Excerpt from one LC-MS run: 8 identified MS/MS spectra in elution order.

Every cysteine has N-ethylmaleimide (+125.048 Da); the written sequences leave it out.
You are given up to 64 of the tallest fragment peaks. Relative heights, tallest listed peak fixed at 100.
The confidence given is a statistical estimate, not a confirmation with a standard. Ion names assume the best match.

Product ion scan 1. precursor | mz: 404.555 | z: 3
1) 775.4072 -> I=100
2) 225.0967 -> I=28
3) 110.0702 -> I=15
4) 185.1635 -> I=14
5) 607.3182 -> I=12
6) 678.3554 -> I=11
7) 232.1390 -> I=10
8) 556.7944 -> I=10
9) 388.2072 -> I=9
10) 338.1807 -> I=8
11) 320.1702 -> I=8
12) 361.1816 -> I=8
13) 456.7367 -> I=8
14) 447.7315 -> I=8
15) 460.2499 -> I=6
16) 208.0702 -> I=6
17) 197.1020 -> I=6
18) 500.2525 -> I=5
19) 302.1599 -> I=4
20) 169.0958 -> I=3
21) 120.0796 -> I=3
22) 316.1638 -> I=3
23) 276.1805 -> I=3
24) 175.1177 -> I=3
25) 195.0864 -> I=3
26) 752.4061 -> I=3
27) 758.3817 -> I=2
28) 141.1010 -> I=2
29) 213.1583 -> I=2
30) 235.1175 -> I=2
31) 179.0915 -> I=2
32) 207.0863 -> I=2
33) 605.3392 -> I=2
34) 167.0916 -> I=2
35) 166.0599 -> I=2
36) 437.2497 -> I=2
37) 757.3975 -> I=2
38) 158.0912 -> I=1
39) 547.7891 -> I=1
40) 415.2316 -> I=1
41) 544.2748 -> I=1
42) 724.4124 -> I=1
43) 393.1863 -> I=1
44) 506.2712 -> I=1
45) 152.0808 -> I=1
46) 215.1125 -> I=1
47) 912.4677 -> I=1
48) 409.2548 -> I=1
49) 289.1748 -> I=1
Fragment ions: y1 +R (175.12), y2 +G (232.14), y3 +E (361.18), y4 +V (460.25), y5 +F (607.32), y6 +A (678.36), y7 +P (775.41), y7^2 (388.21), y8 +H (912.47), y8^2 (456.74), y9^2 +S (500.25), y10^2 +L (556.79), b2 +VL (213.16), b4 +SH (437.25), b6 +PA (605.34), b7 +F (752.41), y1-17 (158.09), y2-17 (215.11), y7-18 (757.40), y7-17 (758.38), y8-18^2 (447.73), y10-18^2 (547.79), a2 (185.16), a4 (409.25), a7 (724.41), internal PA-28 (141.10), internal PA (169.10), internal SH-28 (197.10), internal SH-18 (207.09), internal SH (225.10), internal HP (235.12), internal PAF (316.16), internal LSH-18 (320.17), internal LSH (338.18), internal SHPA (393.19), internal PAFV (415.23), internal PAFVE (544.27), imm(H) (110.07), imm(F) (120.08)
Peptide call: VLSHPAFVEGR, firm
Monoisotopic mass: 1210.6459 Da

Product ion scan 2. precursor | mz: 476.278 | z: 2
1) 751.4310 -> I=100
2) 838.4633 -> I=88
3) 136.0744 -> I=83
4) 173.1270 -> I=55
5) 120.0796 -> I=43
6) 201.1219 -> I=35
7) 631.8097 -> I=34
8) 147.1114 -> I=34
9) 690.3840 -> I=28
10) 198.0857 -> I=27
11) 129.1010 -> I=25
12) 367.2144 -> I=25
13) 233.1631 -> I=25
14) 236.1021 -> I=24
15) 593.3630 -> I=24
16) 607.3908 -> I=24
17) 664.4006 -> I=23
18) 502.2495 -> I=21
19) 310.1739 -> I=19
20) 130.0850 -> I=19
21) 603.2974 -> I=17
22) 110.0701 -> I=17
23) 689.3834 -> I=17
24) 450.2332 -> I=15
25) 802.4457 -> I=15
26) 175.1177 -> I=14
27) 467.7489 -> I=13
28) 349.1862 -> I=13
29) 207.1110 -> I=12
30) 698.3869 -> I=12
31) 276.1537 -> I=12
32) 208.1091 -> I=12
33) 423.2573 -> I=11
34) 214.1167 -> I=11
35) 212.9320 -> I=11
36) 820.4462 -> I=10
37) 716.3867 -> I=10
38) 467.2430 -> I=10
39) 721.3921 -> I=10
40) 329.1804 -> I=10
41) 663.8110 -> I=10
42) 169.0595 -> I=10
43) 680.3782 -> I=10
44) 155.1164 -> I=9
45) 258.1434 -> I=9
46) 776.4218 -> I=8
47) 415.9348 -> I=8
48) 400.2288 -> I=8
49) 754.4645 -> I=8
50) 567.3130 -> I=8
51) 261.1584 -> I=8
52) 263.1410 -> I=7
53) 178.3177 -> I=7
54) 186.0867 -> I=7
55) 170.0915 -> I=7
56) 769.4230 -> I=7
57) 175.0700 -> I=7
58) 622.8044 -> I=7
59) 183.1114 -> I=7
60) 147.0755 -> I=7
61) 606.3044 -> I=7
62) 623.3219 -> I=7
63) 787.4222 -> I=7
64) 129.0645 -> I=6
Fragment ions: y1 +K (147.11), y2 +Y (310.17), y3 +I (423.26), y5 +GL (593.36), y6 +A (664.40), y7 +S (751.43), y8 +S (838.46), b2 +LS (201.12), y1-18 (129.10), y1-17 (130.09), y7-18^2 (367.21), y8-18 (820.45), b2-18 (183.11), b8-18 (787.42), a2 (173.13), internal AG (129.06), internal SS-28 (147.08), internal SS (175.07), internal SAGL (329.18), imm(Y) (136.07)
Peptide call: LSSAGLIYK, firm
Monoisotopic mass: 950.5437 Da

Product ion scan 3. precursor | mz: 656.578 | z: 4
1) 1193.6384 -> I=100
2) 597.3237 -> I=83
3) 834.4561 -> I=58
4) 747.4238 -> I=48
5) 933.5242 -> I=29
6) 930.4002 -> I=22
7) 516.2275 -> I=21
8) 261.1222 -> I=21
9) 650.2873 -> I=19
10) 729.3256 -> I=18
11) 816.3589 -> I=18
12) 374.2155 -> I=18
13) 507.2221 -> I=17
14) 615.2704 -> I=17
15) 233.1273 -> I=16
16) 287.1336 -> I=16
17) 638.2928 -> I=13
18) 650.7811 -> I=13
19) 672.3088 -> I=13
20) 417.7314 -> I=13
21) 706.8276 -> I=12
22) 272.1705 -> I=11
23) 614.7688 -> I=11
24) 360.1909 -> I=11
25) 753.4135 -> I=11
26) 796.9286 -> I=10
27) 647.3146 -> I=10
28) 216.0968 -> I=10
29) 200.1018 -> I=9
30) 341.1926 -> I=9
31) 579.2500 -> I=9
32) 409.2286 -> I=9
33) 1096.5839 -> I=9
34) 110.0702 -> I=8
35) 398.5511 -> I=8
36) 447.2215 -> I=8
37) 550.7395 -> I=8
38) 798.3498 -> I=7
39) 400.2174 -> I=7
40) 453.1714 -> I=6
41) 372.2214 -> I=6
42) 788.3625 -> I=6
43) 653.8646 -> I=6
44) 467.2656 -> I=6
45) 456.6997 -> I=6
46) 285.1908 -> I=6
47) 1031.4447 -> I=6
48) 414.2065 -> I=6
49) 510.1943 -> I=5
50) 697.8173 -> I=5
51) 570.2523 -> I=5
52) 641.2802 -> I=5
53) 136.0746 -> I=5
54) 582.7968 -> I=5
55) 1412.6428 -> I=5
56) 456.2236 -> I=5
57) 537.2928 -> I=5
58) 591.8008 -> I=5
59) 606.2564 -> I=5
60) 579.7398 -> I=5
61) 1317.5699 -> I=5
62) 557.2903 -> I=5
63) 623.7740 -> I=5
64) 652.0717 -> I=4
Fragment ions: y2 +PR (272.17), y3 +H (409.23), y4 +Q (537.29), y6 +PL (747.42), y6^2 (374.22), y7 +S (834.46), y7^2 (417.73), y8 +V (933.52), y8^2 (467.27), y9 +Y (1096.58), y10 +P (1193.64), y10^2 (597.32), y10^3 (398.55), y11^2 +I (653.86), y14^2 +GAA (753.41), y15^2 +S (796.93), b4 (414.21), b8 (672.31), b9 +G (729.33), b10 +S (816.36), b11 +N (930.40), b12 +T (1031.44), b12^2 (516.23), b15^2 +SGA (623.77), b16 +A (1317.57), b10-18 (798.35), b11-18^2 (456.70), b12-18^2 (507.22), b13-18^2 (550.74), b14-18^2 (579.25), b14-17^2 (579.74), b15-18^2 (614.77), b16-18^2 (650.29), b16-17^2 (650.78), b17-18 (1412.64), b17-18^2 (706.83), a10 (788.36), precursor-18^4 (652.07), internal GAA (200.10), internal NT (216.10), internal PY-28 (233.13), internal PY (261.12), internal SGAA (287.13), internal PYV (360.19), internal PYVS (447.22), imm(H) (110.07), imm(Y) (136.07)
Peptide call: ARGEGSGGGSNTSGAAIPYVSPLQHPR, firm
Monoisotopic mass: 2622.2899 Da; Protein's organism: Rhodotorula toruloides

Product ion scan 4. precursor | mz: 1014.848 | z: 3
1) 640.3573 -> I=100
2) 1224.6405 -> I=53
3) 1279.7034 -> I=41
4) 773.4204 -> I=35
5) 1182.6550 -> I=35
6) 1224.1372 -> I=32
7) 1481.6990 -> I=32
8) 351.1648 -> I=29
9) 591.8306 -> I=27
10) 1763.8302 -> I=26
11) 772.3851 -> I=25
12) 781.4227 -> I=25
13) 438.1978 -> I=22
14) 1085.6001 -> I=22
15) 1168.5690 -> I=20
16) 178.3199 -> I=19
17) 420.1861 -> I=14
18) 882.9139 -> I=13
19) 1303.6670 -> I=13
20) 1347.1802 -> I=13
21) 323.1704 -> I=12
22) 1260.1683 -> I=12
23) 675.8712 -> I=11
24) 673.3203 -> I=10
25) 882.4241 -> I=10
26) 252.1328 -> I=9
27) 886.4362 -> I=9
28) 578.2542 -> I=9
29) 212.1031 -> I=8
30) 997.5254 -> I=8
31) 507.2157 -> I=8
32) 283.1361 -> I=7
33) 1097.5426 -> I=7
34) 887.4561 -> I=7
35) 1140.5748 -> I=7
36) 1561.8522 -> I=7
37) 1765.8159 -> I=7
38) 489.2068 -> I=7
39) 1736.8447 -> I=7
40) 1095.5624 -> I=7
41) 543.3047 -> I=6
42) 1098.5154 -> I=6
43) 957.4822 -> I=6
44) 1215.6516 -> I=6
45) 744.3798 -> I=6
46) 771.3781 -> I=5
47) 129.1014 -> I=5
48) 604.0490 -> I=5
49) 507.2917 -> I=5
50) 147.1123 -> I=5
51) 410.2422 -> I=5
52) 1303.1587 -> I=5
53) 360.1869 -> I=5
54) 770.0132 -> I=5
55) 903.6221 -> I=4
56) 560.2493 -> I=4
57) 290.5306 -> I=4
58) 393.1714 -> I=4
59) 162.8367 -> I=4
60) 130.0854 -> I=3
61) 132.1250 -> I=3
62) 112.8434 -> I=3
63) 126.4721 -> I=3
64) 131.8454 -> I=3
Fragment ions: y1 +K (147.11), y7 (773.42), y10 +PSK (1085.60), y10^2 (543.30), y11 +P (1182.66), y11^2 (591.83), y12 +P (1279.70), y12^2 (640.36), y13^2 +A (675.87), y15 +PN (1561.85), y15^2 (781.42), y23^2 (1224.14), b4 (351.16), b5 +S (438.20), b11 (1095.56), b15 (1481.70), b18 +PNA (1763.83), b18^2 (882.42), y1-18 (129.10), y1-17 (130.09), b5-18 (420.19), b6-18 (507.22), b7-18 (578.25), a3 (252.13), a4 (323.17), internal PN (212.10), internal PPSK (410.24), internal PPPSK (507.29), y23^2 isotope (1224.64)
Peptide call: (pyro)-QPAASSAPFVRPSSDPNAPPPSKPPTMSLK, good
Monoisotopic mass: 3041.5281 Da

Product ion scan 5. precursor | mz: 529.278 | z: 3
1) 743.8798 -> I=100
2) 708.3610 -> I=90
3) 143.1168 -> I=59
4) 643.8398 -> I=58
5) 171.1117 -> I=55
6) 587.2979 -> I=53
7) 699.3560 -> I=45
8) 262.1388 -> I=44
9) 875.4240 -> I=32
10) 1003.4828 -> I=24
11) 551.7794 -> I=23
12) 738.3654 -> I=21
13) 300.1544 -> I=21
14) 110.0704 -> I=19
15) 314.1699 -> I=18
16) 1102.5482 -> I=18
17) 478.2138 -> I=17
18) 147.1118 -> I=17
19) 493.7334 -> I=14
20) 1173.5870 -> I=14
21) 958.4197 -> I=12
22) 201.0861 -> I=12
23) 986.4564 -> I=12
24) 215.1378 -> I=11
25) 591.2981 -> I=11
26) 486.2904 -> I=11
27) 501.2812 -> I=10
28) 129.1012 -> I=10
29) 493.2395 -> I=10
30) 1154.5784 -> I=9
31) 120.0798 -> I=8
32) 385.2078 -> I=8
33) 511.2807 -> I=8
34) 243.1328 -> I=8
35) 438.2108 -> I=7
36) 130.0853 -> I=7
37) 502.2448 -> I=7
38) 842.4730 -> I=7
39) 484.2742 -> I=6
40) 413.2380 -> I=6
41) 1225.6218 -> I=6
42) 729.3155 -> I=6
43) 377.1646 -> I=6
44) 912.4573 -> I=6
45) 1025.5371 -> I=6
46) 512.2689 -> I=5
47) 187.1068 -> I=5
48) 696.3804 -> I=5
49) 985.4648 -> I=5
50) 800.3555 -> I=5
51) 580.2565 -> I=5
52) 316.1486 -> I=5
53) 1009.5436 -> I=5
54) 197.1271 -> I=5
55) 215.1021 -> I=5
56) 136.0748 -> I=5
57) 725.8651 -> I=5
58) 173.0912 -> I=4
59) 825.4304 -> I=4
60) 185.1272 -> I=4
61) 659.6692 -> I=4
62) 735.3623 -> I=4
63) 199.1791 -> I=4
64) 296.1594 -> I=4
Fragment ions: y1 +K (147.11), y2 +D (262.14), y3 +D (377.16), y4 +T (478.21), y5 +I (591.30), y6 +F (738.37), y7 +H (875.42), y7^2 (438.21), y8 +Q (1003.48), y8^2 (502.24), y9 +V (1102.55), y9^2 (551.78), y10 +A (1173.59), y10^2 (587.30), y11^2 +L (643.84), y12^2 +E (708.36), y13^2 +A (743.88), b2 +VA (171.11), b3 +E (300.15), b4 +L (413.24), b5 +A (484.27), y1-18 (129.10), y1-17 (130.09), y8-18 (985.46), y8-17 (986.46), y8-18^2 (493.24), y8-17^2 (493.73), y12-18^2 (699.36), y13-17^2 (735.36), a2 (143.12), internal AE-28 (173.09), internal LA (185.13), internal IT-18 (197.13), internal AE (201.09), internal IT (215.14), internal EL (243.13), internal AEL-18 (296.16), internal AEL (314.17), internal AELA (385.21), imm(H) (110.07), imm(F) (120.08)
Peptide call: VAELAVQHFITDDK, firm
Monoisotopic mass: 1584.8148 Da

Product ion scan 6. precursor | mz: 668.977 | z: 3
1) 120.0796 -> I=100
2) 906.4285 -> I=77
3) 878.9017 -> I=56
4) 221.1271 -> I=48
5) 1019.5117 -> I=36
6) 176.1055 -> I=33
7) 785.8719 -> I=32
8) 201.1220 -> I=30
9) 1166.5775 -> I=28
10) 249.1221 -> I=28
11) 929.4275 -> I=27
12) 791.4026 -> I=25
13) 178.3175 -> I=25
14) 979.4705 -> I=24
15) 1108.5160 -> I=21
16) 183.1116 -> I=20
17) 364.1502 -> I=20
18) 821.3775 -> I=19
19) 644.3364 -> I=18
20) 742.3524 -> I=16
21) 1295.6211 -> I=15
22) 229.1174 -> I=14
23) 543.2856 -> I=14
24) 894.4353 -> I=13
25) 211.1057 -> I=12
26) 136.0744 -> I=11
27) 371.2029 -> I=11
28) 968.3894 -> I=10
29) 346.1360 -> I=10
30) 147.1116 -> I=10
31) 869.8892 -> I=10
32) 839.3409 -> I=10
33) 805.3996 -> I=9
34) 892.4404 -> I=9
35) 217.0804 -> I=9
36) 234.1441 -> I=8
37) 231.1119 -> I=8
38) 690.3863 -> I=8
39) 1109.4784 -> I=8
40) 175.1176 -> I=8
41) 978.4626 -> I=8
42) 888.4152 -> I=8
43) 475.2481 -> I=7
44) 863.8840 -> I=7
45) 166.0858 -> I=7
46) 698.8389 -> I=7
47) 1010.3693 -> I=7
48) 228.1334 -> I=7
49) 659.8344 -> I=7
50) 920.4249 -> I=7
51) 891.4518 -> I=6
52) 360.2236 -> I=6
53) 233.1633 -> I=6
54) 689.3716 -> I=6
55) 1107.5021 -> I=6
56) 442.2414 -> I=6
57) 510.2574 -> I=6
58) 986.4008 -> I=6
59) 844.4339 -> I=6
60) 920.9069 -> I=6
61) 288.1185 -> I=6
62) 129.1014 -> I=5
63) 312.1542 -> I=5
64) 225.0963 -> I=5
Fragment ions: y1 +K (147.11), y2 +S (234.14), y3 +H (371.20), y4 +A (442.24), y5 +T (543.29), y6 +T (644.34), y7 +F (791.40), y8 +D (906.43), y9 +I (1019.51), y9^2 (510.26), y10 +F (1166.58), y11 +E (1295.62), y12^2 +T (698.84), y13^2 +S (742.35), y14^2 +S (785.87), y15^2 +A (821.38), y16^2 +D (878.90), y17^2 +T (929.43), b2 +FT (249.12), b3 +D (364.15), b8 (839.34), b9 +F (986.40), y1-18 (129.10), y8-18 (888.42), y16-18^2 (869.89), y17-18^2 (920.42), b2-18 (231.11), b3-18 (346.14), b9-18 (968.39), b17-18^2 (920.91), a2 (221.13), internal ID-28 (201.12), internal TD (217.08), internal HS (225.10), internal ID (229.12), internal TDA (288.12), imm(F) (120.08)
Peptide call: FTDASSTEFIDFTTAHSK, firm
Monoisotopic mass: 2003.9113 Da

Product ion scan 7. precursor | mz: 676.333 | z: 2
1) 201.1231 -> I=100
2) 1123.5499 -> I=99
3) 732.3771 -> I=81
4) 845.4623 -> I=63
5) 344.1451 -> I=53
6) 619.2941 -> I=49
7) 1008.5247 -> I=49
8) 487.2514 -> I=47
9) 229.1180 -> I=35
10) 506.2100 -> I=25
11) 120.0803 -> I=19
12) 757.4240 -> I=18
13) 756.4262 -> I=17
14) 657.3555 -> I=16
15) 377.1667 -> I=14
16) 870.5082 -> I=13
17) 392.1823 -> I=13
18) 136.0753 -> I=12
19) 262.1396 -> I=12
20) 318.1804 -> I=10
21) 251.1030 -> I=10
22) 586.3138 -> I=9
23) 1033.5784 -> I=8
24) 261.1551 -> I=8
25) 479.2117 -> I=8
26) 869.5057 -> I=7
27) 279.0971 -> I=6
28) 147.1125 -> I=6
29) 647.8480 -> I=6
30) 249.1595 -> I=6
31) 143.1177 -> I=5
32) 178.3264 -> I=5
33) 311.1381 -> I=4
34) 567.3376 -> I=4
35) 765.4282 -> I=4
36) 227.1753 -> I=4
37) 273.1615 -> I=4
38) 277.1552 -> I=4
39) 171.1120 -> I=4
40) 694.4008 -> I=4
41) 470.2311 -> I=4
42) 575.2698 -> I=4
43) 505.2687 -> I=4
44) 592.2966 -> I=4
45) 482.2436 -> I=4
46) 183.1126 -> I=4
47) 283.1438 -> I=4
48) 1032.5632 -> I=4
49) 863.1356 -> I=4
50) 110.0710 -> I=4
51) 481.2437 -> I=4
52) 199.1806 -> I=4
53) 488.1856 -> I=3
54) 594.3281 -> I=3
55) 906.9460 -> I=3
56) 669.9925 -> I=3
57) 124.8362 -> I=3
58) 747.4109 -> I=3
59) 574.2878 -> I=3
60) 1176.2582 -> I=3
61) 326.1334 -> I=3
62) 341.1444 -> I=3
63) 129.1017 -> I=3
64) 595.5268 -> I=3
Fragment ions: y1 +K (147.11), y2 +D (262.14), y3 +D (377.17), y4 +E (506.21), y5 +L (619.29), y6 +L (732.38), y7 +L (845.46), y8 +Y (1008.52), y9 +D (1123.55), b2 +DL (229.12), b3 +D (344.15), y1-18 (129.10), b3-18 (326.13), a2 (201.12), internal LL-28 (199.18), internal LL (227.18), internal YL-28 (249.16), internal DY-28 (251.10), internal YL (277.16), internal DY (279.10), internal LDY (392.18), internal LDYL (505.27), imm(Y) (136.08)
Peptide call: DLDYLLLEDDK, firm
Monoisotopic mass: 1350.6555 Da

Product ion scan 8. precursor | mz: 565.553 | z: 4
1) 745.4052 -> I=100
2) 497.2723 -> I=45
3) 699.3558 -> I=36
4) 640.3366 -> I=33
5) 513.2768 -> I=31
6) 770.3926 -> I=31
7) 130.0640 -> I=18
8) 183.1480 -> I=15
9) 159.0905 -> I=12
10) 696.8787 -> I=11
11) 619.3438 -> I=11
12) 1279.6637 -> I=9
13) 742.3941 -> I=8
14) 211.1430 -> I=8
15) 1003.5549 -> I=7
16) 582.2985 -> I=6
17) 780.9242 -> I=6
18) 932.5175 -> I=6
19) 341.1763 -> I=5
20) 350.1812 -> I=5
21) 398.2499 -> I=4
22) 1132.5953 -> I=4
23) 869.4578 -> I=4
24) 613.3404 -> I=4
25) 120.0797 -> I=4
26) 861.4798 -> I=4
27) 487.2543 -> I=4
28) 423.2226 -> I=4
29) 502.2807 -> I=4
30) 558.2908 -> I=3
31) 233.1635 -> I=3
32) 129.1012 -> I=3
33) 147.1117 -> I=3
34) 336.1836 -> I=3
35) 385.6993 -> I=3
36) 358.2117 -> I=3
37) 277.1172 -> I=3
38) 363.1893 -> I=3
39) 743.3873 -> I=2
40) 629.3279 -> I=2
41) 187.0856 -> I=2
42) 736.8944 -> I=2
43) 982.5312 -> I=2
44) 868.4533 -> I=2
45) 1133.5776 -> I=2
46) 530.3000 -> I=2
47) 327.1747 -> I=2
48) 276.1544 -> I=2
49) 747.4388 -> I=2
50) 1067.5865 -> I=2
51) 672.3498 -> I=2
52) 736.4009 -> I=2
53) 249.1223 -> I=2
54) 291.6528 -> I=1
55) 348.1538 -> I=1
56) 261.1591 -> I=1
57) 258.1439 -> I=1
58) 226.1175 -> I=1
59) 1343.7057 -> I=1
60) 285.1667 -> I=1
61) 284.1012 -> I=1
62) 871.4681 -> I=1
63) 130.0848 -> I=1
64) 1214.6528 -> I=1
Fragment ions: y1 +K (147.11), y2 +E (276.15), y3 +F (423.22), y5 +PV (619.34), y6 +K (747.44), y7 +N (861.48), y8 +A (932.52), y9 +A (1003.55), y9^2 (502.28), y10 +E (1132.60), y11 +F (1279.66), y11^2 (640.34), y12^2 +I (696.88), y13^2 +P (745.41), y13^3 (497.27), y14^2 +A (780.92), b3 +RGA (285.17), b4 +L (398.25), b5 +D (513.28), b6 +W (699.36), b6^2 (350.18), b7 +A (770.39), b7^2 (385.70), b16^2 (869.46), y1-18 (129.10), y1-17 (130.08), y2-18 (258.14), y10-17^2 (558.29), y13-18^2 (736.40), y13-17^2 (736.89), b6-18^2 (341.18), a7 (742.39), internal PI-28 (183.15), internal PI (211.14), internal IF-28 (233.16), internal FE-28 (249.12), internal IF (261.16), internal FE (277.12), internal FEA (348.15), internal PIF (358.21), internal PIFE (487.25), internal PIFEAA (629.33), imm(F) (120.08), imm(W) (159.09)
Peptide call: RGALDWAPIFEAANKPVFEK, firm
Monoisotopic mass: 2258.1848 Da

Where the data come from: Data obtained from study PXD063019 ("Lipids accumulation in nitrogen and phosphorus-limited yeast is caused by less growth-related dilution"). Organisms in this study: Yarrowia lipolytica and Rhodotorula toruloides. Sample conditions: strain: IFO0880; material: cells; method: label-free data-dependent acquisition, Orbitrap Fusion Lumos. Digest: trypsin. Fragmented using HCD.